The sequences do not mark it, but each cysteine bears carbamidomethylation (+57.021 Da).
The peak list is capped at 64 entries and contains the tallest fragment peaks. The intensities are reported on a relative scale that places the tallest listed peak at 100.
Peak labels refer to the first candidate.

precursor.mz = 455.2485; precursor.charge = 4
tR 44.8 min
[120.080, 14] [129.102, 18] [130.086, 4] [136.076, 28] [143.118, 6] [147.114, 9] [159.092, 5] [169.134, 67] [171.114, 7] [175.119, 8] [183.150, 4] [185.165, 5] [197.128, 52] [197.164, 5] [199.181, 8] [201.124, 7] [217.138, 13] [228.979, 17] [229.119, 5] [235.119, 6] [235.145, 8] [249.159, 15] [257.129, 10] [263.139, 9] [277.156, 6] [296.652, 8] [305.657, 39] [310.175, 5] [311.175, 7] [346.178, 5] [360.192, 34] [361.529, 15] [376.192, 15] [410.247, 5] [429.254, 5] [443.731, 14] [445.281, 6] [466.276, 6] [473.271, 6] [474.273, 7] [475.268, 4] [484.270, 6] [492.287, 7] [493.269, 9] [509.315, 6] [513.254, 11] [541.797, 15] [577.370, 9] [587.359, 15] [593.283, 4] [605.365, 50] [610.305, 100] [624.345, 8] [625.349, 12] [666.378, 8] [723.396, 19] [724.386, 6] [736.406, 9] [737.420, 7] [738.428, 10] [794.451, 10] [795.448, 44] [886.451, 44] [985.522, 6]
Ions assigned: y1 175.119 | y4 376.192 | y5 513.254 | y5²⁺ 257.129 | y6 610.305 | y6²⁺ 305.657 | y7 723.396 | y8 886.451 | y8²⁺ 443.731 | y9 985.522 | y9²⁺ 493.269 | y10²⁺ 541.797 | y10³⁺ 361.529 | b4 492.287 | b5 605.365 | b6 736.406 | y6-NH3 593.283 | y6-H2O²⁺ 296.652 | b4-H2O 474.273 | b5-H2O 587.359 | b6-NH3²⁺ 360.192 | a5 577.370 | PV-CO internal 169.134 | PV internal 197.128 | IS internal 201.124 | PH internal 235.119 | VY-CO internal 235.145 | YI-CO internal 249.159 | VY internal 263.139 | YI internal 277.156 | immonium Y 136.076
Proposed peptides:
1) KYISLMPVYLPHSGGR 99%
Modified residues: none
Elemental formula: C84H132N22O21S
Precursor mass error: -0.5 ppm
Explained intensity: 69%
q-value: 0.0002

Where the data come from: Conditions of this sample: organism: Metallosphaera javensis and Candidatus Micrarchaeota ARM-1; material: whole cells; treatment: co-culture with symbiont ARM-1. The proteins underwent trypsin digestion. Run on Orbitrap Exploris 480, fragmented with HCD.